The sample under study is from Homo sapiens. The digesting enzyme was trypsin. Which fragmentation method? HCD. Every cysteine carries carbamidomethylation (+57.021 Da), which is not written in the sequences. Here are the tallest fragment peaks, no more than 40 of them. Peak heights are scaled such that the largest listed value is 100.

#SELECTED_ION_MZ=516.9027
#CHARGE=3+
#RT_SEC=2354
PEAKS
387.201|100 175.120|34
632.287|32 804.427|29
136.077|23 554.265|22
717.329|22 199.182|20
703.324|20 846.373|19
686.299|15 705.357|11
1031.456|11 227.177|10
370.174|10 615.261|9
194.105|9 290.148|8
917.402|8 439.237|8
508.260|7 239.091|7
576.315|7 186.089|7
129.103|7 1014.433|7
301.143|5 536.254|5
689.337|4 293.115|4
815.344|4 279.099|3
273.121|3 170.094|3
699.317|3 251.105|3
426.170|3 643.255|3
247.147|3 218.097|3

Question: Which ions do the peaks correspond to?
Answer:
| m/z | ion |
|---|---|
| 387.201 | y3 |
| 175.120 | y1 |
| 632.287 | y5 |
| 136.077 | imm Y |
| 554.265 | b4 |
| 717.329 | b5 |
| 703.324 | y6 |
| 846.373 | b6 |
| 686.299 | y6-NH3 |
| 1031.456 | b8 |
| 370.174 | y3-NH3 |
| 615.261 | y5-NH3 |
| 194.105 | y3 2+ |
| 290.148 | y2 |
| 439.237 | b3 |
| 186.089 | internal-AN |
| 1014.433 | b8-NH3 |
| 536.254 | b4-H2O |
| 689.337 | a5 |
| 293.115 | internal-YE |
| 815.344 | y7-NH3 |
| 279.099 | internal-YD |
| 273.121 | y2-NH3 |
| 699.317 | b5-H2O |
| 251.105 | internal-YD-CO |
| 426.170 | internal-FYD |

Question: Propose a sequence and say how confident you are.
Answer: KFYDYEANMPDR
Chance of being right: 99%
Alternatives: nothing close

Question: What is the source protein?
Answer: Uncharacterized protein NKAPD1 (NKAPD1, Q6ZUT1), residues 96 to 107.

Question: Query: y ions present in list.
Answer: y1, y2, y3, y5 and y6.